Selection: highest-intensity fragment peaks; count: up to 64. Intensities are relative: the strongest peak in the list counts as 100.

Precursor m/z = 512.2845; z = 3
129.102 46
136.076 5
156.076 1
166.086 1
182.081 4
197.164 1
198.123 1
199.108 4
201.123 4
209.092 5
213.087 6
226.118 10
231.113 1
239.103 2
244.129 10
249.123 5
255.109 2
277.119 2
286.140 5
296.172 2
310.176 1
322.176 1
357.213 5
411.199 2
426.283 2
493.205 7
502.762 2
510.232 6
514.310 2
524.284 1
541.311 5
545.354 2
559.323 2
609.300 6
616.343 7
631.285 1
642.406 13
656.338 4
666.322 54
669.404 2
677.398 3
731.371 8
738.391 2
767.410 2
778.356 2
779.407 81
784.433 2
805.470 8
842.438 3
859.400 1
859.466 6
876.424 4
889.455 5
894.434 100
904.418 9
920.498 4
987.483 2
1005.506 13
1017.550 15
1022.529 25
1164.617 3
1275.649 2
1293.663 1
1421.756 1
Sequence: LKEFPDYPKNRK (confidence 90%)
Mods: none
Precursor mass error: +0.9 ppm
Explained intensity: 19%
Bonds covered: 8 of 11
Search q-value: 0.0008
Protein: Probable very-long-chain enoyl-CoA reductase art-1 (art-1, Q9N5Y2)
Residues: 290-301
Taxon: Caenorhabditis elegans
Neutral mass: 1533.832 Da
Matched peaks:
129.10  y1-H2O
1017.55  y8
642.41  y5
805.47  y6
136.08  immonium Y
876.42  b7-NH3
920.50  y7
1164.62  y9
545.35  y4
1275.65  y10-H2O
1293.66  y10
1421.76  y11

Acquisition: The analysed material came from Caenorhabditis elegans. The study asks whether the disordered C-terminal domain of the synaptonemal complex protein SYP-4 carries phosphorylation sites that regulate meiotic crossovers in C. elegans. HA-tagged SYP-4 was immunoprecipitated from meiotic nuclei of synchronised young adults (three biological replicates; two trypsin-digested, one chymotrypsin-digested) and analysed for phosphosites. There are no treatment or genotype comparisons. The sample: strain: syp-4::ha(ie29); gfp::cosa-1(meIs8); genotype: HA-tagged SYP-4, GFP-tagged COSA-1; material: meiotic nuclei from germline; time: young adult (48 hours after L1); medium: peptone-enriched nematode growth medium with E. coli OP50; treatment: bait: anti-HA antibody (SYP-4::HA); extract: anti-HA immunoprecipitation, in-gel digestion. The protease here was chymotrypsin.